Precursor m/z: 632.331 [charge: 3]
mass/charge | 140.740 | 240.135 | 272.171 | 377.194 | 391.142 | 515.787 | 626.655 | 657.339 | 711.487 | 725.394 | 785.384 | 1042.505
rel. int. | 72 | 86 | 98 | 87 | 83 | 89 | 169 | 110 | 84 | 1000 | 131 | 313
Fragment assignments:
272.171 → y2 +PR
725.394 → y6
657.339 → b7
785.384 → b8 +Q
1042.505 → b10 +QE
626.655 → parent-17^3
Best candidate: RPSSAASQQEKPQEVPR 90%
Modified residues: none
Calculated mass: 1893.9657 Da
Backbone bonds with an ion: 5 of 16
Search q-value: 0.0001
From protein: Regulator of chromosome condensation RCC1 (TGGT1_213900, S7UNK6)
Species: Toxoplasma gondii

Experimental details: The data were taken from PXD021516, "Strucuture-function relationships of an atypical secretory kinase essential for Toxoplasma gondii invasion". Sample origin: Toxoplasma gondii GT1. Proteins were digested with trypsin. Data acquired on Q Exactive Plus.